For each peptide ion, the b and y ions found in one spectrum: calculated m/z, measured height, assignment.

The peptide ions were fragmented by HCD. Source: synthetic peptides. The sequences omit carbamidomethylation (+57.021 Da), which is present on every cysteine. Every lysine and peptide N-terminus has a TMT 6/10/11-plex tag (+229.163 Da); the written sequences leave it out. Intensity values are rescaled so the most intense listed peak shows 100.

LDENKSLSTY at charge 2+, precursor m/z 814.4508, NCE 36
[182.081,7] y1
[283.129,4] y2
[343.254,35] b1
[458.281,100] b2
[464.271,54] y6++
[529.816,24] b5++
[573.332,59] b6++
[587.324,31] b3
[629.874,37] b7++
[673.390,47] b8++
[701.367,26] b4
[723.914,14] b9++
[927.535,13] y6
[1041.578,10] y7
[1058.625,6] b5
[1145.657,6] b6
[1170.620,23] y8
[1285.647,16] y9

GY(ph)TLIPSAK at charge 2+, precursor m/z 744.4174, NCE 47
[287.192,44] b1
[376.276,40] y1
[447.313,24] y2
[530.221,52] b2
[534.345,20] y3
[631.269,84] b3
[631.398,100] y4
[744.353,64] b4
[744.482,5] y5
[857.437,16] b5
[857.566,2] y6

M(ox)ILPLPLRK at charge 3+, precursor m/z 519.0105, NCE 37
[371.760,16] y4++
[376.276,100] y1
[377.206,19] b1
[476.829,66] y6++
[490.290,50] b2
[533.371,50] y7++
[589.913,94] y8++
[603.374,50] b3
[742.514,16] y4
[813.511,16] b5
[952.651,50] y6
[1179.749,9] b8

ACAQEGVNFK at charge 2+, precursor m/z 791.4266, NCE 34
[301.207,90] b1
[376.276,100] y1
[461.238,69] b2
[523.344,59] y2
[532.275,49] b3
[637.387,94] y3
[660.334,69] b4
[736.456,15] y4
[789.376,82] b5
[793.477,98] y5
[846.398,53] b6
[922.520,39] y6
[945.466,51] b7
[1050.578,18] y7
[1059.509,34] b8
[1121.615,18] y8
[1206.578,17] b9
[1281.646,23] y9

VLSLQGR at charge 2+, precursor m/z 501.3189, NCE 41
[175.119,100] y1
[232.140,8] y2
[329.239,35] b1
[360.199,7] y3
[442.323,26] b2
[473.283,7] y4
[529.355,73] b3
[560.315,15] y5
[642.439,20] b4
[673.399,28] y6
[770.497,8] b5

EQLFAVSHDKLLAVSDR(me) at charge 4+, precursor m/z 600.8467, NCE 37
[189.135,30] y1
[359.213,6] b1
[391.194,6] y3
[466.275,14] y10+++
[487.271,37] b2
[490.262,9] y4
[495.286,7] y11+++
[528.309,4] y12+++
[538.640,19] b10+++
[551.988,3] y13+++
[561.299,27] y5
[572.866,37] y8++
[576.335,22] b11+++
[600.355,100] b3
[601.010,8] y14+++
[614.029,8] b12+++
[628.827,11] b9++
[630.380,47] y9++
[637.708,2] b13+++
[674.383,16] y6
[698.909,40] y10++
[742.425,67] y11++
[747.424,37] b4
[787.467,7] y7
[791.959,21] y12++
[818.461,51] b5
[827.478,25] y13++
[901.012,9] y14++
[917.529,9] b6
[957.554,3] y15++
[1004.561,9] b7

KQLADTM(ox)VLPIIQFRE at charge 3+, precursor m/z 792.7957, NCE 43
[294.218,7] b1++
[304.162,4] y2
[358.247,19] b2++
[414.789,22] b3++
[450.308,12] b4++
[451.230,5] y3
[451.758,2] y7++
[507.821,100] b5++
[558.345,58] b6++
[579.289,6] y4
[587.428,8] b1
[631.863,22] b7++
[681.397,5] b8++
[692.373,13] y5
[715.487,5] b2
[805.457,8] y6
[828.571,4] b3
[899.608,4] b4
[902.509,59] y7
[1014.635,11] b5
[1015.594,13] y8
[1114.662,6] y9
[1115.682,6] b6

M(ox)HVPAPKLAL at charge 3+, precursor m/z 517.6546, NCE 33
[132.102,2] y1
[203.139,3] y2
[257.636,35] b2++
[307.170,50] b3++
[316.223,1] y3
[355.696,11] b4++
[377.206,9] b1
[385.771,24] y5++
[391.215,22] b5++
[421.289,3] y6++
[469.815,41] y7++
[514.265,100] b2
[519.350,4] y8++
[613.333,67] b3
[618.370,4] b7++
[673.481,5] y4
[770.534,64] y5
[781.423,6] b5
[841.571,7] y6
[938.624,43] y7

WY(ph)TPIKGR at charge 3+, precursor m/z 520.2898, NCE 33
[175.119,33] y1
[232.140,37] y2
[295.203,100] y3++
[351.745,6] y4++
[400.271,33] y5++
[416.250,8] b1
[450.795,8] y6++
[572.310,7] y7++
[589.398,3] y3
[659.279,7] b2
[664.364,35] b6++
[692.875,30] b7++
[760.327,18] b3
[900.583,1] y6
[970.464,8] b5

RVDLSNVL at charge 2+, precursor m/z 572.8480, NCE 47
[132.102,30] y1
[231.170,17] y2
[357.229,22] b4++
[386.271,35] b1
[400.745,57] b5++
[457.766,70] b6++
[600.367,100] b3
[713.451,17] b4
[759.425,4] y7
[800.483,17] b5
[914.526,52] b6

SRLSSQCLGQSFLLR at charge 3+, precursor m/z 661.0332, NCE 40
[175.119,100] y1
[237.155,14] b2++
[288.203,13] y2
[317.202,5] b1
[337.213,6] b4++
[380.729,7] b5++
[401.287,11] y3
[444.759,17] b6++
[524.774,35] b7++
[548.355,13] y4
[581.316,17] b8++
[609.827,28] b9++
[635.388,31] y5
[673.856,53] b10++
[698.356,3] y12++
[717.372,63] b11++
[760.451,9] b5
[763.446,15] y6
[790.906,11] b12++
[820.468,85] y7
[847.448,8] b13++
[888.510,11] b6
[903.990,9] b14++
[933.552,32] y8
[1048.541,6] b7
[1093.582,23] y9
[1161.625,6] b8
[1218.646,11] b9
[1221.641,4] y10
[1308.673,4] y11
[1395.705,8] y12
[1508.789,4] y13